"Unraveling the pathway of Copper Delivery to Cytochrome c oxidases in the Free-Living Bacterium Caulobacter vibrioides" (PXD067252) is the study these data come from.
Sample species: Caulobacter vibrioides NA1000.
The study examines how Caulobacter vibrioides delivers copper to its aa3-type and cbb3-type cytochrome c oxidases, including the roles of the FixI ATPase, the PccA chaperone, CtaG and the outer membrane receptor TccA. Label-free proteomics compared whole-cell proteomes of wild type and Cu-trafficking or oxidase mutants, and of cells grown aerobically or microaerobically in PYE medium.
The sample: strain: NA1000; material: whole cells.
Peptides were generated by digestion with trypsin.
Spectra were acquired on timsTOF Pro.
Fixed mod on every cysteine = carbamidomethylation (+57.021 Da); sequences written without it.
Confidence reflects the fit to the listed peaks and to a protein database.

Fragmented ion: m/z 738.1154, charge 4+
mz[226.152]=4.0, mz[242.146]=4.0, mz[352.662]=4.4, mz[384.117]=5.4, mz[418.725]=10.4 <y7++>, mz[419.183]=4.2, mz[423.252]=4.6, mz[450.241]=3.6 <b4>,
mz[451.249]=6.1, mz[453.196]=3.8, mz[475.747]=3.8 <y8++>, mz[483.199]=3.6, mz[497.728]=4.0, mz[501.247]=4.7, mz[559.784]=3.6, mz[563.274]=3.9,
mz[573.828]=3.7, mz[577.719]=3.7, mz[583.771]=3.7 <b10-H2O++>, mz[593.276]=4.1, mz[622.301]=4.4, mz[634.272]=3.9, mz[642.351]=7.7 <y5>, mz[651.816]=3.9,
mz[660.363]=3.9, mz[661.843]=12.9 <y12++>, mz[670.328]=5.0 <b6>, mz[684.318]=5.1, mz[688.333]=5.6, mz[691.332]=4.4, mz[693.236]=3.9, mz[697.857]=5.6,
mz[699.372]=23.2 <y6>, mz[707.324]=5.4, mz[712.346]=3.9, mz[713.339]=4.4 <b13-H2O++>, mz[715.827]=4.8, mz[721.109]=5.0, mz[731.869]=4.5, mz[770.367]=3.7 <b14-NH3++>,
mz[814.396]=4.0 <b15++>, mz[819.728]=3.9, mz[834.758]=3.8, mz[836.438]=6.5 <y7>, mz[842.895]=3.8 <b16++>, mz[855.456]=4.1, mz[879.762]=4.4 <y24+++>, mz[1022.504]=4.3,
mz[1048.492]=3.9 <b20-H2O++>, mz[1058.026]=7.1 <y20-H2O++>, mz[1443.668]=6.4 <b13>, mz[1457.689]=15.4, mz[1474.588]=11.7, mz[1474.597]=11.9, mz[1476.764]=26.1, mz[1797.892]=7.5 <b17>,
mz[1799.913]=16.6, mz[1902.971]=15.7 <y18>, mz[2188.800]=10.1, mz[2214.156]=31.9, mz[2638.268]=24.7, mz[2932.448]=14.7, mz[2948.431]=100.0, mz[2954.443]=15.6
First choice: ALQHGYFTEHGTTLAGLMANHGIEPQR
ID confidence: 90%
Modified residues: none
Elemental formula: C129H197N39O39S
Calculated mass: 2948.4352 Da
Error: -0.9 ppm
Backbone bonds with an ion: 12 of 26
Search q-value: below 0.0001
Source protein: Pyrimidine 5'-nucleotidase family protein (CCNA_00284, A0A0H3C5K2)
Position in protein: 51-77
Organism: Caulobacter vibrioides
Neutral mass: 2948.432 Da
Residues the ladder does not order: A1-Q3, G5-Y6, F7-E9, H10-T13, L14-A15, M18-A19, I23-R27